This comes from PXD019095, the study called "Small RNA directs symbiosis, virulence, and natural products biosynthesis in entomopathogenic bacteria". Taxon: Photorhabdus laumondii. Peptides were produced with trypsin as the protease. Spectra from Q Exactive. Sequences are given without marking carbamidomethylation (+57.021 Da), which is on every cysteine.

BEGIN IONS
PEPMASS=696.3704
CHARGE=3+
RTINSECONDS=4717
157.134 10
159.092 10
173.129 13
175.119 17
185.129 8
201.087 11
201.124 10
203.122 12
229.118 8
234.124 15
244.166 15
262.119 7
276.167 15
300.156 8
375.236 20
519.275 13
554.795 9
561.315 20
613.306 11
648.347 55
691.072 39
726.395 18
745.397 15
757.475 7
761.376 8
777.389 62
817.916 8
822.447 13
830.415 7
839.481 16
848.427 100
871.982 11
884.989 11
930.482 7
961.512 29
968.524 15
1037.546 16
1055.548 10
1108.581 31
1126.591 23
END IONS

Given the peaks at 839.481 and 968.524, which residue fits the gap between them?
The gap is 129.043, which matches glutamate (E), residue mass 129.043.

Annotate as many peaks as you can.
157.134: internal AI-CO; 159.092: imm W; 173.129: internal VT-CO; 175.119: y1; 185.129: internal AI; 201.087: internal AE; 201.124: internal VT; 234.124: a2; 262.119: b2; 276.167: y2; 375.236: y3; 519.275: b9-H2O++; 554.795: b10-H2O++; 561.315: y4; 613.306: b5; 648.347: y5; 726.395: b6; 777.389: y6; 822.447: b7-NH3; 830.415: y7-H2O; 839.481: b7; 848.427: y7; 961.512: y8; 968.524: b8; 1037.546: b9-H2O; 1055.548: b9; 1108.581: b10-H2O; 1126.591: b10

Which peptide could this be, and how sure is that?
NFTLHLIESAIAESWVTR
Certainty: 0.99

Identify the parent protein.
Hemin-degrading factor (GPY51_01925, A0A6L9JJ53), residues 283 to 300.

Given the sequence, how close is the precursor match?
Theory gives m/z 696.3689; the error is then +2.2 ppm.

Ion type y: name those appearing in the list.
y1, y2, y3, y4, y5, y6, y7 and y8.